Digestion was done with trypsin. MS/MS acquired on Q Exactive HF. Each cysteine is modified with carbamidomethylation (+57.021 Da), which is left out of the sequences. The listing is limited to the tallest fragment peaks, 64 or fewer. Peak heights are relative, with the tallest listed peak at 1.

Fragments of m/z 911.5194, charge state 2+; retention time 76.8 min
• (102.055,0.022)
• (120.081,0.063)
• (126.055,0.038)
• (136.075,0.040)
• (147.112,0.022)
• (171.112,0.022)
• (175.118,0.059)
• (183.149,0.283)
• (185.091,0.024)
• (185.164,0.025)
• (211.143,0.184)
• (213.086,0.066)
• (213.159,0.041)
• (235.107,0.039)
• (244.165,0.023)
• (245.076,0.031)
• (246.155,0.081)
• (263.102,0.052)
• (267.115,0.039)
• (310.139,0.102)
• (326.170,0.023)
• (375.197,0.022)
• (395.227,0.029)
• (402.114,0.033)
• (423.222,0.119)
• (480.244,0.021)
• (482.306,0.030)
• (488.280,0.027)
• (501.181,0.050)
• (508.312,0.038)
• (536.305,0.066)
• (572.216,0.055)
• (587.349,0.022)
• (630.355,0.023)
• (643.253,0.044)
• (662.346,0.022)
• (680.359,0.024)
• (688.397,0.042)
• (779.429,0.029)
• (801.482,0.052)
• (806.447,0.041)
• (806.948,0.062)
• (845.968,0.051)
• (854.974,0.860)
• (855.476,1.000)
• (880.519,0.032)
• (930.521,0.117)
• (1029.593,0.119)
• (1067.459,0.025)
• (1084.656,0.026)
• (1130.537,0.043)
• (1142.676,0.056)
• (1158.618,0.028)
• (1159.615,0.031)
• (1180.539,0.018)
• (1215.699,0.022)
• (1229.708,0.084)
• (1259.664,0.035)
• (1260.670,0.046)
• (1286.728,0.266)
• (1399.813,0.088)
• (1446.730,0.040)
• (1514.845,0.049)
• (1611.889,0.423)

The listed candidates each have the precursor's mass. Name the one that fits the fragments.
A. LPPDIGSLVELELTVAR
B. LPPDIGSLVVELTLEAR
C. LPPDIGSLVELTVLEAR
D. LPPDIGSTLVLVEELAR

The answer is C, LPPDIGSLVELTVLEAR. Matched b and y ions: 18 for A, 18 for B, 21 for C and 15 for D.

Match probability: 99%
Peak identities:
855.476  y(16)^2+ isotope
854.974  y(16)^2+
1611.889  y(15)
183.149  a(2)
1286.728  y(12)
211.143  b(2)
423.222  b(4)
1029.593  y(9)
930.521  y(8)
310.139  internal-PPD
1399.813  y(13)
1229.708  y(11)
246.155  y(2)
213.086  internal-PD
536.305  b(5)
806.948  y(15)^2+ isotope
175.118  y(1)
1142.676  y(10)
801.482  y(7)
845.968  y(16)-H2O^2+
1514.845  y(14)
688.397  y(6)
806.447  y(15)^2+
213.159  internal-LV
508.312  a(5)
395.227  a(4)
488.280  y(4)
185.164  internal-LV-CO
680.359  b(7)
185.091  internal-PD-CO
326.170  internal-PDI
375.197  y(3)
662.346  b(7)-H2O
587.349  y(5)
102.055  imm E
171.112  internal-IG
480.244  internal-PPDIG